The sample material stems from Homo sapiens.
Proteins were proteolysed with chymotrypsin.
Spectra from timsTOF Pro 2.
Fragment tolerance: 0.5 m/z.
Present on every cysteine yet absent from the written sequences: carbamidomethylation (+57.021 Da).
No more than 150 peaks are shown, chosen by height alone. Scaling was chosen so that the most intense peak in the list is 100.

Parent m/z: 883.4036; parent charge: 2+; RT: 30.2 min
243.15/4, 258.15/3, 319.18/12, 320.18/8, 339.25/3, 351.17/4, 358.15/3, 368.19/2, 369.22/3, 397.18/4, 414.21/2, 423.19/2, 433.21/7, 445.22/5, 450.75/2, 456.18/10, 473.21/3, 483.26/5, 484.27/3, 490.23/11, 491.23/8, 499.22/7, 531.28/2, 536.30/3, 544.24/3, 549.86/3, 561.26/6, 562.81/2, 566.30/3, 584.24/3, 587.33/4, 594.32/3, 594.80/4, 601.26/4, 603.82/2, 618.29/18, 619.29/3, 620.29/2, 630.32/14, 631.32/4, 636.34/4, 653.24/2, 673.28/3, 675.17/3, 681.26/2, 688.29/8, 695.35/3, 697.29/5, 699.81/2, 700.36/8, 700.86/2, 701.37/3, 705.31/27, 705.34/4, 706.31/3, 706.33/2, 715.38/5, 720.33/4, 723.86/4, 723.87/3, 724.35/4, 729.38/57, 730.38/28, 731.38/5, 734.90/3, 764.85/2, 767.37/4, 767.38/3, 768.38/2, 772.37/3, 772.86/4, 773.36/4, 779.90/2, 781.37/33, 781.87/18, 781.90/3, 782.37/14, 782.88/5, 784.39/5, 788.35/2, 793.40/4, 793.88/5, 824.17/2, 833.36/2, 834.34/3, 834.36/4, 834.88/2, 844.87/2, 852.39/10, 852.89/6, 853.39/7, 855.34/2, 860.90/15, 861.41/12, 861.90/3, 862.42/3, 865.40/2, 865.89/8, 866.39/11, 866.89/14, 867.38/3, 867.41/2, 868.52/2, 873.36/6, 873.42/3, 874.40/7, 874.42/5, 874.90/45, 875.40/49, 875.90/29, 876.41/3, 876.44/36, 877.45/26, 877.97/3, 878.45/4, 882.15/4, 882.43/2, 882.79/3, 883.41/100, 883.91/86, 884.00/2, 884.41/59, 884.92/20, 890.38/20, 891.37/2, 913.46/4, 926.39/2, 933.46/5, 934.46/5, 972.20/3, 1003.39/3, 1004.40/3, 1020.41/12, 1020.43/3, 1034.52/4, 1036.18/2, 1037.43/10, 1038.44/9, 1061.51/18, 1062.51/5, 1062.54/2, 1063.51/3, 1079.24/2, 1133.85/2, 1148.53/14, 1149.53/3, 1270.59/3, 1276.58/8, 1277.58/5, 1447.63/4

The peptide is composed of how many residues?
Peptide length = 16 residues.

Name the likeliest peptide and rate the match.
RPDNFVFGQSGAGNNW
Confidence in the match: 99%
Other possibilities: n/a

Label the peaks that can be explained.
y2	319.18
b3-H2O	351.17
b3	369.22
y3	433.21
y4-NH3	473.21
b4	483.26
y4	490.23
y5-NH3	544.24
y5	561.26
y6-NH3	601.26
y6	618.29
y6 13C	619.29
b5	630.32
b5 13C	631.32
y7-NH3	688.29
y7	705.31
b6	729.38
b6 13C	730.38
b15^2+	781.37
y8	833.36
y9-NH3	873.36
precursor-H2O^2+	874.90
y9	890.38
y9 13C	891.37
b8	933.46
y10-NH3	1020.41
y10	1037.43
b9	1061.51
b9 13C	1062.51
b10	1148.53
b10 13C	1149.53
b12	1276.58
b12 13C	1277.58
b14	1447.63